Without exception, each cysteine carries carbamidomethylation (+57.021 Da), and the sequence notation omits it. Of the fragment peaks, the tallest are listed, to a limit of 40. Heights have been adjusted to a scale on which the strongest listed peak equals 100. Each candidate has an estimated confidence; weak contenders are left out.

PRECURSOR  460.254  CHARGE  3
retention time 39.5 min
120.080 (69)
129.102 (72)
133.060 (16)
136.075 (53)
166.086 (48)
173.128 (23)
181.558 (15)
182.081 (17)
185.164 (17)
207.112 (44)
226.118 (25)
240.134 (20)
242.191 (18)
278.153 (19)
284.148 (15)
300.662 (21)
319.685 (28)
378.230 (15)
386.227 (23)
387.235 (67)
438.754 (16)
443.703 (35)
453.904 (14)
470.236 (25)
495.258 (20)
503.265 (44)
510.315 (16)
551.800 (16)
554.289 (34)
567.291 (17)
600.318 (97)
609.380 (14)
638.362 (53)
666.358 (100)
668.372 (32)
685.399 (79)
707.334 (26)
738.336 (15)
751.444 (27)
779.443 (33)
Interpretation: SPREPVLPPQKM (99%)
Theoretical neutral mass: 1377.7439 Da | Share of listed intensity explained: 35% | Bond coverage: 6 of 11 | Order taken from the database: S1-E4, P9-Q10, K11-M12
Annotated peaks:
120.080 (69) "n/a"
129.102 (72) "n/a"
133.060 (16) "n/a"
136.075 (53) "n/a"
166.086 (48) "n/a"
173.128 (23) "n/a"
181.558 (15) "n/a"
182.081 (17) "n/a"
185.164 (17) "n/a"
207.112 (44) "n/a"
226.118 (25) "n/a"
240.134 (20) "n/a"
242.191 (18) "n/a"
278.153 (19) "y2"
284.148 (15) "b5(2+)"
300.662 (21) "y5(2+)"
319.685 (28) "n/a"
378.230 (15) "n/a"
386.227 (23) "n/a"
387.235 (67) "n/a"
438.754 (16) "b8(2+)"
443.703 (35) "n/a"
453.904 (14) "n/a"
470.236 (25) "b4"
495.258 (20) "n/a"
503.265 (44) "y4"
510.315 (16) "n/a"
551.800 (16) "n/a"
554.289 (34) "n/a"
567.291 (17) "b5"
600.318 (97) "y5"
609.380 (14) "n/a"
638.362 (53) "a6"
666.358 (100) "b6"
668.372 (32) "n/a"
685.399 (79) "n/a"
707.334 (26) "n/a"
738.336 (15) "n/a"
751.444 (27) "a7"
779.443 (33) "b7"

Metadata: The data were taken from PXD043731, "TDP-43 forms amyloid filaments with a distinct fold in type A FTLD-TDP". Sample: Homo sapiens. The study determines cryo-EM structures of assembled TDP-43 filaments from prefrontal cortex of individuals with type A FTLD-TDP. Mass spectrometry of the sarkosyl-insoluble, pronase-treated filament fraction was used to identify post-translational modifications of assembled TDP-43. The two runs are STAGE-tip fractions of chymotryptic digests; there is no control group. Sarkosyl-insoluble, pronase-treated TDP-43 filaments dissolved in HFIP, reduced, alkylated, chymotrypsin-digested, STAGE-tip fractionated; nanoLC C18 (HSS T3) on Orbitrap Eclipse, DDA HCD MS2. The peptides result from digestion with chymotrypsin. Data were collected with HCD fragmentation on Orbitrap Eclipse.